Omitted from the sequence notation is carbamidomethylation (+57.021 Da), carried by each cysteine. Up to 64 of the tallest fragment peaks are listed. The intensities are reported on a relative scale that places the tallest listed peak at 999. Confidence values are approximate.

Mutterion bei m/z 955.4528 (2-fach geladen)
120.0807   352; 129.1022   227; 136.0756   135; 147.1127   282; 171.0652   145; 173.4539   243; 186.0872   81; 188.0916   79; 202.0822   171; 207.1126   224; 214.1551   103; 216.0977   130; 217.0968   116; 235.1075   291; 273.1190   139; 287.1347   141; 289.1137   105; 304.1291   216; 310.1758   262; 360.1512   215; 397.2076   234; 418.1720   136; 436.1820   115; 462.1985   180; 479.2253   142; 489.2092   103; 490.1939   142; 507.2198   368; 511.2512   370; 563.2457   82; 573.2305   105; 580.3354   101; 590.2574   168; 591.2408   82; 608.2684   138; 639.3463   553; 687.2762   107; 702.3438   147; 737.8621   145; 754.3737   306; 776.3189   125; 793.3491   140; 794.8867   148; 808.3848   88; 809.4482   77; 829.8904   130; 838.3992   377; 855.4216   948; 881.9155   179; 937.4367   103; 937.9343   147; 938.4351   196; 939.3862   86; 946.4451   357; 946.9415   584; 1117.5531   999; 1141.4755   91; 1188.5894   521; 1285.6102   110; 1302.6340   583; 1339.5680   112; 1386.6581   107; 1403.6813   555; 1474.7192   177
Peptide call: FSSNATNAYVTDKNSYK
Match confidence: 0.99
Elemental formula: C83H124N22O30 | Calculated monoisotopic mass: 1908.8854 Da | Explained intensity: 86% | Bond coverage: 15 of 16 | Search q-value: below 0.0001 | Protein match: Transglutaminase-like enzyme (SMUL_2944, A0AA86ANN1) | Taxon: Sulfurospirillum multivorans
Peak assignments:
m/z 147.1127: y1+
m/z 310.1758: y2+
m/z 397.2076: y3+
m/z 511.2512: y4+
m/z 639.3463: y5+
m/z 754.3737: y6+
m/z 855.4216: y7+
m/z 1117.5531: y9+
m/z 1188.5894: y10+
m/z 1302.6340: y11+
m/z 1403.6813: y12+
m/z 702.3438: y12++
m/z 1474.7192: y13+
m/z 737.8621: y13++
m/z 794.8867: y14++
m/z 838.3992: y15++
m/z 881.9155: y16++
m/z 235.1075: b2+
m/z 436.1820: b4+
m/z 507.2198: b5+
m/z 608.2684: b6+
m/z 793.3491: b8+
m/z 129.1022: y1-H2O+
m/z 1285.6102: y11-NH3+
m/z 1386.6581: y12-NH3+
m/z 829.8904: y15-NH3++
m/z 217.0968: b2-H2O+
m/z 304.1291: b3-H2O+
m/z 418.1720: b4-H2O+
m/z 489.2092: b5-H2O+
m/z 490.1939: b5-NH3+
m/z 590.2574: b6-H2O+
m/z 591.2408: b6-NH3+
m/z 776.3189: b8-NH3+
m/z 939.3862: b9-NH3+
m/z 207.1126: a2+
m/z 479.2253: a5+
m/z 946.4451: parent-H2O++
m/z 946.9415: parent-NH3++
m/z 186.0872: internal NA
m/z 202.0822: internal SN
m/z 216.0977: internal TN
m/z 273.1190: internal SNA
m/z 287.1347: internal NAT
m/z 289.1137: internal SSN
m/z 360.1512: internal SSNA
m/z 120.0807: immonium F
m/z 136.0756: immonium Y

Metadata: Species listed for the study: Sulfurospirillum multivorans and Sulfurospirillum cavolei NBRC 109482. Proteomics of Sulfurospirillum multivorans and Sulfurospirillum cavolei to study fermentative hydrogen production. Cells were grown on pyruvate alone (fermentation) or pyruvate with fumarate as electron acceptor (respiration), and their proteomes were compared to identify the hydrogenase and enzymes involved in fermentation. Experimental condition: material: cells; extract: crude extract, short SDS gel cleanup. The proteins had been digested by trypsin. Measured on Orbitrap Fusion (HCD).